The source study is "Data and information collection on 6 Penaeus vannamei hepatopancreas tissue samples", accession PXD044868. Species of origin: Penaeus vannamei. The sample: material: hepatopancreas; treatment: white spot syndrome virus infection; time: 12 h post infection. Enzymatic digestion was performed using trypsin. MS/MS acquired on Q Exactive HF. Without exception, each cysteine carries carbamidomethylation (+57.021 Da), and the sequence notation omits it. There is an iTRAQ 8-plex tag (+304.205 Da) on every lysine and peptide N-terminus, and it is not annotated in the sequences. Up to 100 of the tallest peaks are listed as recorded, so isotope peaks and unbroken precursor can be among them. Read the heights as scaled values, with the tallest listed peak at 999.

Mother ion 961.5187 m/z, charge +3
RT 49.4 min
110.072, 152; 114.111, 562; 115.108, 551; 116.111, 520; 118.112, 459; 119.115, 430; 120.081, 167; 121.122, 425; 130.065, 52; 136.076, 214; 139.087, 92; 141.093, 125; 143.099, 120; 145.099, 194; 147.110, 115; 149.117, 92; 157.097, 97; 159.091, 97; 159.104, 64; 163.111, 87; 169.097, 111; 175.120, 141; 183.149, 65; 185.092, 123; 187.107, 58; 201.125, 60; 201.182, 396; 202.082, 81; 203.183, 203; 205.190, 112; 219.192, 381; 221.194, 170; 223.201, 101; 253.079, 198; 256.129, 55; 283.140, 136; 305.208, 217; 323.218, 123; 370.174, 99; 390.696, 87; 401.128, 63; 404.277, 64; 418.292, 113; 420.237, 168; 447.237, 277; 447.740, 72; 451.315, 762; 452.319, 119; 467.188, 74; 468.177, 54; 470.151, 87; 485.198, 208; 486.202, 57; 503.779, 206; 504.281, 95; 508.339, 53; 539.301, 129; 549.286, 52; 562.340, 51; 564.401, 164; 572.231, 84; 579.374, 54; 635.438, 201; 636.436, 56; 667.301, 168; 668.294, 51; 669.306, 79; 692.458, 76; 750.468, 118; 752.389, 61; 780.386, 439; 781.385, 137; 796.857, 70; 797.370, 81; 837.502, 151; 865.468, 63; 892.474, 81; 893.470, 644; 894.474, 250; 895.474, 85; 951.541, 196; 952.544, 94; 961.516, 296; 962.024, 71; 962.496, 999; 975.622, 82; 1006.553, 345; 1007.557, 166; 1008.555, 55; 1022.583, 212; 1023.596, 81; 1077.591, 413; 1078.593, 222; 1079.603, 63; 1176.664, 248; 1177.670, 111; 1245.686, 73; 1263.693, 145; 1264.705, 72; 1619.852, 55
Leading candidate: DSCLILAVSPANSDLANSDALK
Estimated probability: 99%
Other possibilities: none
Precursor neutral mass: 2881.534 Da | Order taken from the database: S2-C3, P10-L15
Fragment matches:
y1: 451.315
y2: 564.401
y3: 635.438
y4: 750.468
y5: 837.502
y6: 951.541
y7: 1022.583
y13: 1619.852
b1: 420.237
b3: 667.301
b4: 780.386
b5: 893.470
b6: 1006.553
b7: 1077.591
b8: 1176.664
b9: 1263.693
b9-H2O: 1245.686
a4: 752.389
parent^3+: 961.516
SPA internal: 256.129
PAN internal: 283.140
SPAN internal: 370.174
PANSD internal: 485.198
reporter ion: 114.111
reporter ion: 115.108
reporter ion: 116.111
reporter ion: 118.112
reporter ion: 119.115
reporter ion: 121.122
y1 isotope: 452.319
PANSD internal isotope: 486.202
y3 isotope: 636.436
b4 isotope: 781.385
b5 isotope: 894.474
b5 2nd isotope: 895.474
y6 isotope: 952.544
b6 isotope: 1007.557
b6 2nd isotope: 1008.555
b7 isotope: 1078.593
b7 2nd isotope: 1079.603
b8 isotope: 1177.670
b9 isotope: 1264.705